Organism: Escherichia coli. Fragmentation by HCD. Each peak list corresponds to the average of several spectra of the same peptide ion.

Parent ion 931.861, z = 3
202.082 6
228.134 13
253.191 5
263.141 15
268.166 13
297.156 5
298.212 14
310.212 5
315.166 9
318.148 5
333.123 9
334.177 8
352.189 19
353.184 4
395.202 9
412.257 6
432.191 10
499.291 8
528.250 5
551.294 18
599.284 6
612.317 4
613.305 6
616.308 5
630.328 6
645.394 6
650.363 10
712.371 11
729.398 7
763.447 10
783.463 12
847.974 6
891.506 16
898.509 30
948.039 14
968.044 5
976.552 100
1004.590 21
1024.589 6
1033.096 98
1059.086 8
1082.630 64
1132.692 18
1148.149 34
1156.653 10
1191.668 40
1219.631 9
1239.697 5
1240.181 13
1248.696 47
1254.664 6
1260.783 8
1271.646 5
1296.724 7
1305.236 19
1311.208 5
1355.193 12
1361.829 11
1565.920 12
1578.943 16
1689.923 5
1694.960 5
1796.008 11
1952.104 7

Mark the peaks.
| m/z | ion |
|---|---|
| 202.082 | NS internal |
| 228.134 | LN internal |
| 297.156 | LNS-H2O internal |
| 298.212 | b3 |
| 315.166 | LNS internal |
| 318.148 | SMV internal |
| 333.123 | NSM internal |
| 395.202 | y3 |
| 412.257 | b4 |
| 432.191 | NSMV internal |
| 499.291 | b5 |
| 551.294 | y5 |
| 612.317 | b6-H2O |
| 613.305 | b6-NH3 |
| 630.328 | b6 |
| 650.363 | y6 |
| 712.371 | b7-NH3 |
| 729.398 | b7 |
| 763.447 | y7 |
| 783.463 | y14++ |
| 891.506 | y8 |
| 898.509 | y16++ |
| 948.039 | y17++ |
| 968.044 | y18-NH3++ |
| 976.552 | y18++ |
| 1004.590 | y9 |
| 1024.589 | y19-NH3++ |
| 1033.096 | y19++ |
| 1082.630 | y20++ |
| 1132.692 | y10 |
| 1148.149 | y21++ |
| 1191.668 | y22++ |
| 1240.181 | y23-NH3++ |
| 1248.696 | y23++ |
| 1260.783 | y11 |
| 1296.724 | y24-NH3++ |
| 1305.236 | y24++ |
| 1361.829 | y12 |
| 1565.920 | y14 |
| 1694.960 | y15 |
| 1796.008 | y16 |
| 1952.104 | y18 |

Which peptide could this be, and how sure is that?
1. ALLNSMVIGVTEGFTKKLQLVGVGYR (very high, 99%)

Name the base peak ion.
You are looking at y18++ at m/z 976.552, which corresponds to the last 18 residues (GVTEGFTKKLQLVGVGYR), charge 2+.

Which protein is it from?
Large ribosomal subunit protein uL6 (rplF, P0AG55), residues 70 to 95.

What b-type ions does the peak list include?
b3, b4, b5, b6 and b7.